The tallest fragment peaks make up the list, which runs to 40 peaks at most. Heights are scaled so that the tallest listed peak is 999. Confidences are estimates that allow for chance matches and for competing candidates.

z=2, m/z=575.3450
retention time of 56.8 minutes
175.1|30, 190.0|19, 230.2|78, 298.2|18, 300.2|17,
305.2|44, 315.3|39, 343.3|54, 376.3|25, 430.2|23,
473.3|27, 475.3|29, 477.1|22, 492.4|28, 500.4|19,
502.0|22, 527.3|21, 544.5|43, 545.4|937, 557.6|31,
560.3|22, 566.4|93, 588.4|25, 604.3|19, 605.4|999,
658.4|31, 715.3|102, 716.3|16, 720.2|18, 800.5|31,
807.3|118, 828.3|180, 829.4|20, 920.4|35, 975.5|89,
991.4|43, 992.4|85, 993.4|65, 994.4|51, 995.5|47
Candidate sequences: {"(tmt)-ISDLGLFR": 0.99}
Share of listed intensity explained: 80%; Bonds covered: 7 of 7; From protein: Tyrosine-protein kinase transmembrane receptor ROR2 (ROR2, Q01974); Residues: 631-638; Species: Homo sapiens
Marked peaks:
- 175.1: y1
- 305.2: y2-NH3
- 315.3: a1
- 343.3: b1
- 430.2: b2
- 475.3: y4-NH3
- 492.4: y4
- 527.3: b3-H2O
- 545.4: b3
- 566.4: parent-H2O^2+
- 588.4: y5-NH3
- 605.4: y5
- 658.4: b4
- 715.3: b5
- 716.3: b5 isotope
- 800.5: a6
- 807.3: y7
- 828.3: b6
- 829.4: b6 isotope
- 975.5: b7

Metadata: Taxon: Homo sapiens. Conditions of this sample: material: cells (streptavidin-enriched proximity-labeled proteins); genotype: doxycycline-inducible AT1R-APEX overexpression; extract: biotin-streptavidin enrichment; method: TMT multiplexed labeling, Orbitrap. The peptides result from digestion with trypsin. Fragmentation = CID. Low-resolution MS/MS; allow 0.5 m/z on fragment masses.